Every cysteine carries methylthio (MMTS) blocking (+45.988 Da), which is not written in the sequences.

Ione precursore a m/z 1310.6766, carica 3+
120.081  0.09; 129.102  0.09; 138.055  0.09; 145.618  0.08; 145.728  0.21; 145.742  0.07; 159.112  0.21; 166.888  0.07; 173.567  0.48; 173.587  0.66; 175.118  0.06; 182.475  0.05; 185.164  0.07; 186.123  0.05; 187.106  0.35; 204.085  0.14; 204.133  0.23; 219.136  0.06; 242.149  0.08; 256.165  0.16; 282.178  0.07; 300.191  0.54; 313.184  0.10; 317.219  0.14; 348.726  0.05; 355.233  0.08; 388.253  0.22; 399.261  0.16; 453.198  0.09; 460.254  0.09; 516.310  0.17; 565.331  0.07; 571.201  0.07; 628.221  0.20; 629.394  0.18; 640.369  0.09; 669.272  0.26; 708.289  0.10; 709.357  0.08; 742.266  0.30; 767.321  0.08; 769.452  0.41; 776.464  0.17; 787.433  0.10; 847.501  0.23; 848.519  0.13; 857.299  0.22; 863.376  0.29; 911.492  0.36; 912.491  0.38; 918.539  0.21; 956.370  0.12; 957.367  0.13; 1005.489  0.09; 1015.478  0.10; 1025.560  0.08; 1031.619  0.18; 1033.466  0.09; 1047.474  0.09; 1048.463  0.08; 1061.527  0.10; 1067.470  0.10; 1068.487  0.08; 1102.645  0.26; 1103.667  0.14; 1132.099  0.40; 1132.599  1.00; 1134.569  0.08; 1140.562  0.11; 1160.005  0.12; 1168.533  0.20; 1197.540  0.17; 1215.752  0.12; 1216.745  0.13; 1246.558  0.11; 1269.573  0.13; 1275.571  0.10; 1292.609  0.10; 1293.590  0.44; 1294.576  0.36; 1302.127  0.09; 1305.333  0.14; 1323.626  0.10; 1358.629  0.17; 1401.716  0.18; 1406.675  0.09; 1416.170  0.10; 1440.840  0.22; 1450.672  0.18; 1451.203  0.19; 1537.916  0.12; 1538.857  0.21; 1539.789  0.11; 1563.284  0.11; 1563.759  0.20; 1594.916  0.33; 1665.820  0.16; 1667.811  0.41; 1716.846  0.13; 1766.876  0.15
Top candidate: SVLVTTGFPTHFNHEPPEETDGPPGAIALAAFLQALGK
Probability: 0.99
Lower-ranked matches: none found
Formula: C180H273N45O54; Monoisotopic mass: 3929.0000 Da; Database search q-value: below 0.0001; Source protein: D-glutamate cyclase, mitochondrial (Dglucy, Q8BH86); Location: 333-370; Protein's organism: Mus musculus; Order not fixed by the main ion series: S1-V2, T5-F8, P9-N13, H14-E15, P16-D21, P24-A26, G37-K38
Labelled peaks: 1132.599 = y23 2+ iso1, 300.191 = b3, 1667.811 = b15, 769.452 = y16 2+, 1132.099 = y23 2+, 187.106 = b2, 1594.916 = y17, 669.272 = internal PPEETD, 1102.645 = y11, 847.501 = y8, 204.133 = y2, 1440.840 = y15, 388.253 = y4, 159.112 = y3 2+, 918.539 = y9, 1168.533 = b21 2+, 629.394 = y6, 1401.716 = b13, 1031.619 = y10, 776.464 = y7, 516.310 = y5, 399.261 = b4, 256.165 = internal AIA, 317.219 = y3, 1216.745 = y12 iso1, 1537.916 = y16, 1215.752 = y12, 1563.284 = y30 2+, 787.433 = b8-H2O, 313.184 = internal LQA, 640.369 = b7-H2O, 460.254 = internal AFLQ, 129.102 = y1-H2O, 453.198 = internal EPPE, 120.081 = F immonium, 242.149 = internal GAI, 282.178 = b3-H2O, 186.123 = y2-H2O

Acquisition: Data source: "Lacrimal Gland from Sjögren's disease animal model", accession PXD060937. Species: Mus musculus. Sample details: material: lacrimal gland; strain: NOR/LtJ (NOD-derived); health: Sjögren's disease model (dry eye); time: 38 weeks of age; extract: urea lysate, S-Trap tryptic digest. The sample was digested using trypsin. Spectra were acquired by HCD fragmentation; the instrument was Orbitrap Fusion ETD.